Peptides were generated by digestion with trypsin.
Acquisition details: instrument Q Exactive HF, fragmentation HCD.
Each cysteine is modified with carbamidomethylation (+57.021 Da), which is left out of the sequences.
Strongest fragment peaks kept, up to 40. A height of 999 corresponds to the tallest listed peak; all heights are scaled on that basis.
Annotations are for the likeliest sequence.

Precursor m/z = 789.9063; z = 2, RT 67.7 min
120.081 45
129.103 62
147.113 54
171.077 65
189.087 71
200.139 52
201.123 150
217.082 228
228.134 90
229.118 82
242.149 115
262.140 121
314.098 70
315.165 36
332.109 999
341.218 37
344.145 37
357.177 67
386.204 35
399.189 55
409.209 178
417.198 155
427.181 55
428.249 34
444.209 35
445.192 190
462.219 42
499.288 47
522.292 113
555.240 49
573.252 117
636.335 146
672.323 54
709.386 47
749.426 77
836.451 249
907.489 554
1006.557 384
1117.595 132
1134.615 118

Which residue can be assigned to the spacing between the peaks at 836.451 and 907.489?
The residue mass of alanine (A) is 71.037, which matches the gap of 71.038.

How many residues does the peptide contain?
The peptide is 14 residues long.

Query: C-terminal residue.
That is lysine (K).

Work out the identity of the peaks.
{"147.11": "y1", "262.14": "y2", "409.21": "y3", "522.29": "y4", "636.34": "y5", "749.43": "y6", "836.45": "y7", "907.49": "y8", "1006.56": "y9", "1134.62": "y10", "217.08": "b2", "332.11": "b3", "445.19": "b4", "573.25": "b5", "672.32": "b6", "129.10": "y1-H2O", "1117.60": "y10-NH3", "314.10": "b3-H2O", "427.18": "b4-H2O", "555.24": "b5-H2O", "189.09": "a2", "417.20": "a4", "200.14": "internal-QV-CO", "201.12": "internal-SL", "228.13": "internal-QV", "229.12": "internal-DL", "242.15": "internal-LQ", "315.17": "internal-SLN", "341.22": "internal-LQV", "344.15": "internal-DDL", "357.18": "internal-DLQ", "386.20": "internal-QVAS", "428.25": "internal-SLNL", "120.08": "imm F"}

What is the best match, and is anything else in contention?
TDDLQVASLNLFDK
Certainty: almost certain
Other candidates: none

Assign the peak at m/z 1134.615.
The ion observed at m/z 1134.615 is y10. It represents the last 10 residues (QVASLNLFDK), charge 1+.

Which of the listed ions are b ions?
b2, b3, b4, b5 and b6.